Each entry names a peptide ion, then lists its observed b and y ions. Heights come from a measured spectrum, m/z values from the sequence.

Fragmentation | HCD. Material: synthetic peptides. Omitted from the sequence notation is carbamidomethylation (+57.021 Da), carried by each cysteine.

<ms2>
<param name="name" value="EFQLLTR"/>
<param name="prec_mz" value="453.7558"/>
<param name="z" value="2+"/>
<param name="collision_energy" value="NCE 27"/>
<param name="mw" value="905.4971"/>
<mz>175.119 251.671 276.167 277.118 315.700 389.251 405.177 502.335 518.261 630.393 777.462</mz>
<intensity>14.9 0.5 63.0 6.0 4.1 93.8 6.2 100.0 1.5 67.3 2.7</intensity>
<ion>"y1" "y4²⁺" "y2" "b2" "y5²⁺" "y3" "b3" "y4" "b4" "y5" "y6"</ion>
</ms2>

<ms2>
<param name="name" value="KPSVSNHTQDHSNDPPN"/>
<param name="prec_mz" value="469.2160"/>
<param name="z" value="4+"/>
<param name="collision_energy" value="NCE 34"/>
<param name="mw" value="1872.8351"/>
<mz>133.061 157.097 226.155 230.114 313.187 327.166 327.170 375.698 411.199 412.255 426.222 440.209 478.224 516.566 547.765 548.917 613.330 616.294 659.810 716.832 774.345 895.354 1094.522</mz>
<intensity>5.1 0.5 3.3 11.2 0.4 2.9 2.9 3.0 2.0 0.7 2.6 1.8 7.4 100.0 1.3 4.2 2.8 5.0 1.4 2.1 33.6 0.6 1.2</intensity>
<ion>"y1" "b3²⁺" "b2" "y2" "b3" "y3" "b9³⁺" "b7²⁺" "b11³⁺" "b4" "b8²⁺" "b12³⁺" "b13³⁺" "b14³⁺" "b10²⁺" "b15³⁺" "b6" "b11²⁺" "b12²⁺" "b13²⁺" "b14²⁺" "y8" "b10"</ion>
</ms2>

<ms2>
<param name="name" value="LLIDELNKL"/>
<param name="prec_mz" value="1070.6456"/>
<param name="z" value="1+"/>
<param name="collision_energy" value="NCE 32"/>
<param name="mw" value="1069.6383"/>
<mz>227.175 260.197 340.259 374.240 455.286 487.324 584.329 616.366 697.413 731.393 811.456 844.477 939.551 957.562</mz>
<intensity>68.0 26.5 17.6 44.1 30.9 26.8 100.0 25.0 26.1 30.1 13.3 15.6 10.2 13.3</intensity>
<ion>"b2" "y2" "b3" "y3" "b4" "y4" "b5" "y5" "b6" "y6" "b7" "y7" "b8" "y8"</ion>
</ms2>

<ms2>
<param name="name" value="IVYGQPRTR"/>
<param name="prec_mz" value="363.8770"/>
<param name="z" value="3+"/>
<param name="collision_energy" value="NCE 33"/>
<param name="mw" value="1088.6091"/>
<mz>175.119 213.160 265.164 276.167 329.193 357.704 439.236 488.770 529.320 657.379 714.401 877.464</mz>
<intensity>14.9 4.3 6.6 3.6 2.9 15.1 100.0 42.8 9.3 0.9 6.8 1.6</intensity>
<ion>"y1" "b2" "y4²⁺" "y2" "y5²⁺" "y6²⁺" "y7²⁺" "y8²⁺" "y4" "y5" "y6" "y7"</ion>
</ms2>

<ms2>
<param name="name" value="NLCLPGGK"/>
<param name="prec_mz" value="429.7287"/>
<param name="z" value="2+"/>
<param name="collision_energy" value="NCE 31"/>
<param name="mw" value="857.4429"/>
<mz>147.113 179.608 204.134 228.134 261.156 316.165 358.208 372.707 388.165 471.293 631.323 744.407</mz>
<intensity>2.6 0.4 5.3 7.6 8.3 1.0 100.0 1.6 4.7 18.7 29.0 2.2</intensity>
<ion>"y1" "y4²⁺" "y2" "b2" "y3" "y6²⁺" "y4" "y7²⁺" "b3" "y5" "y6" "y7"</ion>
</ms2>

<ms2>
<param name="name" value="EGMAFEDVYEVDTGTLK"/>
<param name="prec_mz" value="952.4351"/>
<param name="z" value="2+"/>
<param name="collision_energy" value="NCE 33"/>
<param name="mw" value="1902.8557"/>
<mz>147.113 187.071 260.197 318.112 361.245 389.149 418.266 519.314 536.217 634.341 665.260 733.409 780.287 862.452 1025.515 1124.583 1239.610 1368.653 1515.721 1586.758</mz>
<intensity>11.1 48.7 11.3 69.4 12.6 30.2 28.7 78.0 8.7 52.0 5.6 44.8 6.9 42.9 100.0 31.3 56.2 56.0 36.3 12.8</intensity>
<ion>"y1" "b2" "y2" "b3" "y3" "b4" "y4" "y5" "b5" "y6" "b6" "y7" "b7" "y8" "y9" "y10" "y11" "y12" "y13" "y14"</ion>
</ms2>

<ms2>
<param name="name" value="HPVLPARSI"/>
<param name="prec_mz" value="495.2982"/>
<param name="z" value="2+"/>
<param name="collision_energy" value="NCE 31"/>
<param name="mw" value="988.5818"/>
<mz>110.071 132.102 219.134 235.119 328.708 334.187 386.235 426.769 429.751 446.272 447.271 543.325 544.324 656.409 755.477 852.530</mz>
<intensity>73.7 9.4 19.0 38.7 2.2 4.7 3.1 22.9 30.2 1.4 3.5 69.5 13.2 60.0 43.9 100.0</intensity>
<ion>"H immonium" "y1" "y2" "b2" "y6²⁺" "b3" "b7²⁺" "y8²⁺" "b8²⁺" "y4" "b4" "y5" "b5" "y6" "y7" "y8"</ion>
</ms2>

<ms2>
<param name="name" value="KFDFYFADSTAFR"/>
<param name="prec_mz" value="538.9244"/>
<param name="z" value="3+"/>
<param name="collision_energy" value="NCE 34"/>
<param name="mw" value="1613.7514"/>
<mz>175.119 197.116 247.640 276.171 291.156 322.187 348.669 351.168 384.188 391.198 393.224 424.703 457.722 460.221 494.272 538.266 561.251 581.304 647.293 696.331 701.329 767.368 848.398 914.437 919.435 1034.462 1121.494</mz>
<intensity>32.5 0.7 4.0 7.2 2.7 32.9 0.5 1.6 0.3 19.2 79.7 1.5 0.6 1.4 56.3 38.9 0.5 94.1 0.3 100.0 89.2 52.2 35.2 9.0 6.1 6.3 0.6</intensity>
<ion>"y1" "y3²⁺" "y4²⁺" "b2" "y5²⁺" "y2" "y6²⁺" "b5²⁺" "y7²⁺" "b3" "y3" "b6²⁺" "y8²⁺" "b7²⁺" "y4" "b4" "b9²⁺" "y5" "b11²⁺" "y6" "b5" "y7" "b6" "y8" "b7" "b8" "b9"</ion>
</ms2>

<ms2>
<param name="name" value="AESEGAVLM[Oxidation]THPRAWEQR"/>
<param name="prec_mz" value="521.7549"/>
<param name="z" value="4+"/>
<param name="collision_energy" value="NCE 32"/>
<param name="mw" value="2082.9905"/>
<mz>175.119 201.087 288.119 303.178 443.216 471.749 480.910 513.933 537.612 540.278 556.619 590.802 599.634 628.644 664.320 720.862 770.396 805.915 834.425 898.947</mz>
<intensity>7.1 53.7 5.8 19.0 3.1 39.6 24.0 17.5 8.2 20.0 31.5 37.2 2.4 9.5 53.8 100.0 52.6 9.4 87.7 4.5</intensity>
<ion>"y1" "b2" "b3" "y2" "y10³⁺" "y7²⁺" "y11³⁺" "y12³⁺" "y13³⁺" "y8²⁺" "y14³⁺" "y9²⁺" "y15³⁺" "y16³⁺" "y10²⁺" "y11²⁺" "y12²⁺" "y13²⁺" "y14²⁺" "y15²⁺"</ion>
</ms2>

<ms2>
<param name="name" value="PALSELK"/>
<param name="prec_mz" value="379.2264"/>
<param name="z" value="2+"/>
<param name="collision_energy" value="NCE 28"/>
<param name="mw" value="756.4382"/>
<mz>147.113 169.097 260.197 282.181 369.213 389.239 476.271 498.256 589.356 611.340 660.393</mz>
<intensity>31.9 49.4 47.9 13.8 5.6 2.9 25.5 20.9 72.6 4.0 100.0</intensity>
<ion>"y1" "b2" "y2" "b3" "b4" "y3" "y4" "b5" "y5" "b6" "y6"</ion>
</ms2>

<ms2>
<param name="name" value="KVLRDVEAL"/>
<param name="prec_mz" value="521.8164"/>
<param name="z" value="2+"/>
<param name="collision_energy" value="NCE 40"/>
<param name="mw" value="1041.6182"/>
<mz>132.102 203.139 228.171 306.695 356.229 420.751 456.269 497.356 612.383 702.378 711.451 815.462 840.494 911.531 914.531</mz>
<intensity>100.0 55.0 8.6 16.0 9.0 20.2 9.7 8.0 31.1 20.9 16.2 83.3 80.7 25.7 65.5</intensity>
<ion>"y1" "y2" "b2" "b5²⁺" "b6²⁺" "b7²⁺" "b8²⁺" "b4" "b5" "y6" "b6" "y7" "b7" "b8" "y8"</ion>
</ms2>

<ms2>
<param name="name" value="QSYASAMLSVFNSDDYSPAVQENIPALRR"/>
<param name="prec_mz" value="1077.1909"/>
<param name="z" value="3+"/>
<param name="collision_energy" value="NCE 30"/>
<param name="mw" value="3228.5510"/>
<mz>175.119 216.098 379.161 612.394 682.394 807.442 864.955 965.984 1023.006 1096.540 1146.074 1189.590 1246.132 1311.653 1347.171 1390.687 1426.206 1507.737 1551.253 1613.876</mz>
<intensity>27.9 21.6 17.2 10.1 19.0 100.0 78.3 19.0 17.3 49.4 29.3 81.4 39.6 27.1 37.4 54.4 43.2 13.6 16.1 9.3</intensity>
<ion>"y1" "b2" "b3" "y5" "y12²⁺" "y14²⁺" "y15²⁺" "y17²⁺" "y18²⁺" "y19²⁺" "y20²⁺" "y21²⁺" "y22²⁺" "y23²⁺" "y24²⁺" "y25²⁺" "y26²⁺" "y27²⁺" "y28²⁺" "y14"</ion>
</ms2>

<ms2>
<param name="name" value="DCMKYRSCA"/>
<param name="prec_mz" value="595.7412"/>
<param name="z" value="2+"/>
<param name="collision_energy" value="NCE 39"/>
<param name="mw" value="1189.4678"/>
<mz>250.086 276.065 337.118 392.692 407.105 427.686 458.212 471.202 493.219 538.228 551.217 656.282 698.264 784.377 854.365 915.418 941.397 1075.448</mz>
<intensity>7.9 85.8 6.7 9.6 3.3 3.2 7.6 2.0 27.3 21.8 1.8 100.0 2.9 89.2 2.5 64.7 1.7 1.1</intensity>
<ion>"y2" "b2" "y3" "y6²⁺" "b3" "b6²⁺" "y7²⁺" "b7²⁺" "y4" "y8²⁺" "b8²⁺" "y5" "b5" "y6" "b6" "y7" "b7" "y8"</ion>
</ms2>

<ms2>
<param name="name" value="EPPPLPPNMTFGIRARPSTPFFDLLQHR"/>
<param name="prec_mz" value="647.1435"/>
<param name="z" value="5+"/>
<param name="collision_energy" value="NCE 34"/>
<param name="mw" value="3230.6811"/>
<mz>175.119 227.103 277.164 312.178 324.155 333.706 359.194 391.219 440.236 464.754 553.320 586.814 666.405 728.398 797.423 807.431 835.438 867.788 900.139 928.500 937.834 970.185 1172.621</mz>
<intensity>58.3 34.3 14.0 27.9 9.8 14.9 23.3 8.5 81.0 3.8 50.1 9.0 33.6 11.1 15.3 7.3 27.6 97.1 100.0 7.4 13.2 19.2 7.2</intensity>
<ion>"y1" "b2" "y4²⁺" "y2" "b3" "y5²⁺" "y8³⁺" "y6²⁺" "y3" "y7²⁺" "y4" "y9²⁺" "y5" "b7" "y20³⁺" "y13²⁺" "y21³⁺" "y22³⁺" "y23³⁺" "y7" "y24³⁺" "y25³⁺" "y9"</ion>
</ms2>